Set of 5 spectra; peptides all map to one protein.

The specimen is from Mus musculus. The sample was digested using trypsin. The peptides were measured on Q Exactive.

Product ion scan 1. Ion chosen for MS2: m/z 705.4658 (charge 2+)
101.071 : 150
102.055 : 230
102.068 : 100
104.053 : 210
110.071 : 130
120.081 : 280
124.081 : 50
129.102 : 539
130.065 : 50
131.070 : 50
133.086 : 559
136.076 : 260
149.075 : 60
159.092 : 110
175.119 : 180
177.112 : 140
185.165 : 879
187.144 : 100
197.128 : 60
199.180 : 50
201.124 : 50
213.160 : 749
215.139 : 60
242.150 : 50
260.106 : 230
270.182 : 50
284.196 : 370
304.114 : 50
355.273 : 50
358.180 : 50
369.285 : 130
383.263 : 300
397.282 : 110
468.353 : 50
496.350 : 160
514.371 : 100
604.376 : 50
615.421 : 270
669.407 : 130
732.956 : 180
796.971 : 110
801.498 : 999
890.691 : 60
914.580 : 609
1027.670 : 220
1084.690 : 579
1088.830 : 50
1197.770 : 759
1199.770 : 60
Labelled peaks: 159.092 = W immonium, 175.119 = y(1), 185.165 = a(2), 187.144 = TI-CO internal, 197.128 = TI-H2O internal, 213.160 = b(2), 215.139 = TI internal, 270.182 = VLG internal, 284.196 = LGL internal, 355.273 = a(4), 383.263 = b(4), 397.282 = LGLI internal, 468.353 = a(5), 496.350 = b(5), 514.371 = y(4), 615.421 = y(5), 801.498 = y(6), 914.580 = y(7), 1027.670 = y(8), 1084.690 = y(9), 1197.770 = y(10)
Candidate: LVLGLIWTIILR
Est. probability: 0.99
Also possible: none

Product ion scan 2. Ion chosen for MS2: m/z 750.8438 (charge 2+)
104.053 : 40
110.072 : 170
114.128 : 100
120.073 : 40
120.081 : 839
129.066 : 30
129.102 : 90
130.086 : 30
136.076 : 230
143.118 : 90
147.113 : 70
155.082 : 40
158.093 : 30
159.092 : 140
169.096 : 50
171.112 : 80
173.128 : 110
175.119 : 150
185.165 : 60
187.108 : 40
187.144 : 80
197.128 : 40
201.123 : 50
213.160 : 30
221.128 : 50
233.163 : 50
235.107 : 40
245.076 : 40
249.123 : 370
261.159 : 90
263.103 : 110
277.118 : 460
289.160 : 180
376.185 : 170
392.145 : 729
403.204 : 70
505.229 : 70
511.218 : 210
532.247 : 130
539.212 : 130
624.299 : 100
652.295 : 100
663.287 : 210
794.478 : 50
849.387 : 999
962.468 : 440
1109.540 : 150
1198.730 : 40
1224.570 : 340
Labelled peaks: 104.053 = M immonium, 120.081 = F immonium, 158.093 = y(1)-NH3, 169.096 = VS-H2O internal, 175.119 = y(1), 185.165 = LV-CO internal, 187.108 = VS internal, 213.160 = LV internal, 233.163 = FL-CO internal, 235.107 = DF-CO internal, 245.076 = ED internal, 249.123 = a(2), 261.159 = FL internal, 263.103 = DF internal, 277.118 = b(2), 289.160 = y(2), 376.185 = DFL internal, 392.145 = b(3), 403.204 = y(3), 505.229 = EDFL internal, 511.218 = a(4), 532.247 = y(4), 539.212 = b(4), 624.299 = a(5), 652.295 = b(5), 663.287 = y(5), 849.387 = y(7), 962.468 = y(8), 1109.540 = y(9), 1224.570 = y(10)
Candidate: FEDFLVSMENNR
Est. probability: 0.99
Also possible: none

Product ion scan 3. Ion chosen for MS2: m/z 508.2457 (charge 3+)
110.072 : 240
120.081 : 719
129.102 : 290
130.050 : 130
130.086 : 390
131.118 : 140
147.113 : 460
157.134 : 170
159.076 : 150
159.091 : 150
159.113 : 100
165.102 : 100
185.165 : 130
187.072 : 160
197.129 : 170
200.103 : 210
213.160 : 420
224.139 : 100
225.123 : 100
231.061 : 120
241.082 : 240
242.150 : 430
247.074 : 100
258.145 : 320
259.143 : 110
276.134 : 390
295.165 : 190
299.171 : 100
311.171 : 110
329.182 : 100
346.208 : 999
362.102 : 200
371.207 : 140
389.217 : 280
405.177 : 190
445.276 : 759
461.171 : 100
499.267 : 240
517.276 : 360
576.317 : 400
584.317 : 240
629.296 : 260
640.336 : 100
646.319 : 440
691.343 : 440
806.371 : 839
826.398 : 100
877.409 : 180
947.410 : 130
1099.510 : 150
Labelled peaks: 120.081 = F immonium, 129.102 = y(1)-H2O, 130.086 = y(1)-NH3, 147.113 = y(1), 159.076 = AD-CO internal, 187.072 = AD internal, 200.103 = AQ internal, 224.139 = b(2)-H2O, 225.123 = b(2)-NH3, 231.061 = DD internal, 242.150 = b(2), 247.074 = DM internal, 258.145 = y(2)-NH3, 276.134 = FQ internal, 299.171 = VAQ internal, 329.182 = y(3)-NH3, 346.208 = y(3), 362.102 = DDM internal, 371.207 = b(3)-H2O, 389.217 = b(3), 405.177 = FQE internal, 445.276 = y(4), 461.171 = DDMV internal, 499.267 = b(4)-H2O, 517.276 = b(4), 576.317 = y(5), 629.296 = b(5)-NH3, 646.319 = b(5), 691.343 = y(6), 806.371 = y(7), 877.409 = y(8), 947.410 = b(8)
Candidate: QIFQEADDMVAQK
Est. probability: 0.99
Also possible: none

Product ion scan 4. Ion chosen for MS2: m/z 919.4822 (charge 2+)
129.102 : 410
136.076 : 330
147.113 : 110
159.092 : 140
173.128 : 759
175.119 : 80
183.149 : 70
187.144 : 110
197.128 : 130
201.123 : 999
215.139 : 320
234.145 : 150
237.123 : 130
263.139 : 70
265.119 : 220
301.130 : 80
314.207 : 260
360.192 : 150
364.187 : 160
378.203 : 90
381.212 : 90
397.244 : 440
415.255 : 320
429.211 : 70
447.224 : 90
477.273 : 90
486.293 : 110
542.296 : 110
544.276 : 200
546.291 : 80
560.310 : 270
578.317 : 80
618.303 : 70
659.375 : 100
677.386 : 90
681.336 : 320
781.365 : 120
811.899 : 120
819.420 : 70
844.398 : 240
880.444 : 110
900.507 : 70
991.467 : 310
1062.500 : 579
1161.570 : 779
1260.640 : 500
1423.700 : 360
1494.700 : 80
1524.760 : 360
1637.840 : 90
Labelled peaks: 129.102 = y(1)-H2O, 136.076 = Y immonium, 147.113 = y(1), 173.128 = a(2), 187.144 = IT-CO internal, 197.128 = IT-H2O internal, 201.123 = b(2), 215.139 = IT internal, 234.145 = y(2), 237.123 = TY-CO internal, 263.139 = YV internal, 265.119 = TY internal, 301.130 = YH internal, 314.207 = b(3), 360.192 = ITY-H2O internal, 364.187 = y(3)-NH3, 378.203 = ITY internal, 381.212 = y(3), 397.244 = b(4)-H2O, 415.255 = b(4), 477.273 = ITYV internal, 544.276 = y(4), 560.310 = b(5)-H2O, 578.317 = b(5), 659.375 = b(6)-H2O, 677.386 = b(6), 681.336 = y(5), 819.420 = y(13)^2+, 844.398 = y(6), 991.467 = y(7), 1062.500 = y(8), 1161.570 = y(9), 1260.640 = y(10), 1423.700 = y(11), 1524.760 = y(12), 1637.840 = y(13)
Candidate: SIITYVVAFYHYFSK
Est. probability: 0.99
Also possible: none

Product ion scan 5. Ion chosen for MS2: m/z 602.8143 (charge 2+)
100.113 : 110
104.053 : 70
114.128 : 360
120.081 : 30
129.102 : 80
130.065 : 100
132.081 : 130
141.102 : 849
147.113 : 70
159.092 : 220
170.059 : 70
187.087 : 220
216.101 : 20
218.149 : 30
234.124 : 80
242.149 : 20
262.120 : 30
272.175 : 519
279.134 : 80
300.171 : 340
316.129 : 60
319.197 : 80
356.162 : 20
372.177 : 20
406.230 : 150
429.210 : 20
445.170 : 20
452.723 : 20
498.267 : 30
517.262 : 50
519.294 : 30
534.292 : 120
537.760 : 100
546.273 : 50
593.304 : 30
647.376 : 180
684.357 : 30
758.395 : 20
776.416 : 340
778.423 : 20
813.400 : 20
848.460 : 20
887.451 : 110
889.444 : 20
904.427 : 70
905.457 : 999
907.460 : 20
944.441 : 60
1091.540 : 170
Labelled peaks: 129.102 = y(1)-H2O, 147.113 = y(1), 159.092 = W immonium, 218.149 = y(2), 242.149 = LQ internal, 272.175 = a(2), 300.171 = b(2), 316.129 = WE internal, 319.197 = y(3), 372.177 = EEL internal, 406.230 = y(4), 429.210 = b(3), 445.170 = WEE internal, 517.262 = y(5)-NH3, 534.292 = y(5), 537.760 = y(9)-NH3^2+, 546.273 = y(9)^2+, 647.376 = y(6), 776.416 = y(7), 887.451 = y(8)-H2O, 905.457 = y(8), 1091.540 = y(9)
Candidate: LWEELQSTAK
Est. probability: 0.99
Also possible: none

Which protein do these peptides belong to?
Spectrin beta chain, erythrocytic (Sptb, P15508).